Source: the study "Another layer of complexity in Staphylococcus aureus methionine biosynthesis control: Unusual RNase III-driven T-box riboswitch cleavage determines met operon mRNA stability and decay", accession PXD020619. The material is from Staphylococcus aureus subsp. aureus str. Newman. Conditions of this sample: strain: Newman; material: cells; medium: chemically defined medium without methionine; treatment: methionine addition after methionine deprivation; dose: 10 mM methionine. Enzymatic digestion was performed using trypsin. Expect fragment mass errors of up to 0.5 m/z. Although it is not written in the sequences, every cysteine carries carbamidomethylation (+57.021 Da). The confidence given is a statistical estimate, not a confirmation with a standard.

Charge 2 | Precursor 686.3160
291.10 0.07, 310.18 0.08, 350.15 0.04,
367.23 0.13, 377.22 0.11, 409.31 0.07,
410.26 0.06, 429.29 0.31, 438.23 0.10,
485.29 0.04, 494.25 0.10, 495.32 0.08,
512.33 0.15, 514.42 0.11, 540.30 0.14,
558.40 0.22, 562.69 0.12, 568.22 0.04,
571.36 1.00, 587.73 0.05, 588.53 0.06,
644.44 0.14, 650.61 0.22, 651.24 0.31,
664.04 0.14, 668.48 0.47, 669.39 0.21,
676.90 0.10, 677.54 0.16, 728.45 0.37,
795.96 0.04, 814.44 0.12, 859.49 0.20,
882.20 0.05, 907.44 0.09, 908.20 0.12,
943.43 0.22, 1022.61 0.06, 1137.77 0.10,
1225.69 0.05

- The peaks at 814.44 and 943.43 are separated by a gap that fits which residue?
  Gap: 128.99 | Match: glutamate (E) | Residue mass: 129.04

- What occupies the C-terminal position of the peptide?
  Residue: lysine (K).

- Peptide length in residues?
  A total of 12 residues.

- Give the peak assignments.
  y4: 429.29
y5: 558.40
y7: 728.45
y8: 859.49
y9: 1022.61
y10: 1137.77
y11++: 651.24
b3: 350.15
b5: 644.44
b7: 814.44
b8: 943.43
b11: 1225.69
y5-H2O: 540.30
a4: 485.29
prec-H2O++: 677.54

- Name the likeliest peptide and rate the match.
  AYDYMGLEPGQK
Confidence: 99%

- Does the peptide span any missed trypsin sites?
  None.